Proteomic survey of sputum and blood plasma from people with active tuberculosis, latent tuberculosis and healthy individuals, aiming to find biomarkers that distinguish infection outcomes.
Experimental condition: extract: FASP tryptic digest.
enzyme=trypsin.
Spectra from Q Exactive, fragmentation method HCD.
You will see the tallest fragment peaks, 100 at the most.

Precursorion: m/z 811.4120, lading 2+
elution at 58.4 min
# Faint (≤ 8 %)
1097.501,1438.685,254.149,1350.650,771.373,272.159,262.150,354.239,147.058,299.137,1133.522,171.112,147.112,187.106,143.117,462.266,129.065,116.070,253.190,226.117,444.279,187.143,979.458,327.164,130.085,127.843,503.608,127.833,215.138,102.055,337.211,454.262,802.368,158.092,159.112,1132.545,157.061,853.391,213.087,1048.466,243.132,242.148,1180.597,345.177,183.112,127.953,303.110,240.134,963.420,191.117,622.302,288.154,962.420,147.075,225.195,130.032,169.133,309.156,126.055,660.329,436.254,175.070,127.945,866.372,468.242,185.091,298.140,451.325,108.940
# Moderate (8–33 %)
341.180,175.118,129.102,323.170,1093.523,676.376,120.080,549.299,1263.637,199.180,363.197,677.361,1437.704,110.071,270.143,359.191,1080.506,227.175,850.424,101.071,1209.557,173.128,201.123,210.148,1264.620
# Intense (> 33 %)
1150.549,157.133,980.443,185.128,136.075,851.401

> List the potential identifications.
AISSIGLEC[+71.0371]QSVTSR (prob. 0.90)

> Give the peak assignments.
Q immonium 101.071; E immonium 102.055; internal-IG-CO 143.117; internal-SS-CO 147.075; internal-SS-H2O 157.061; a2 157.133; y1-NH3 158.092; internal-SV-CO 159.112; internal-IG 171.112; internal-IS-CO 173.128; internal-SS 175.070; y1 175.118; internal-IS-H2O 183.112; b2 185.128; internal-SV 187.106; internal-IS 201.123; internal-LE-CO 215.138; internal-LE 243.132; b3-H2O 254.149; y2 262.150; internal-ISS-H2O 270.143; b3 272.159; internal-ISS 288.154; internal-C[+71.0371]Q 303.110; b4-H2O 341.180; internal-SSIG 345.177; b4 359.191; y3 363.197; b5-H2O 454.262; y4 462.266; y5 549.299; y6-NH3 660.329; y6 677.361; y7 851.401; y8-NH3 963.420; y8 980.443; y9 1093.523; y10-H2O 1132.545; y10-NH3 1133.522; y10 1150.549; y11 1263.637; y13 1437.704

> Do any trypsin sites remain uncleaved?
Missed cleavages: none.

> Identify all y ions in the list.
y1, y2, y3, y4, y5, y6, y7, y8, y9, y10, y11 and y13.

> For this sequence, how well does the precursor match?
The error is -2.9 ppm relative to the theoretical m/z of 811.4143.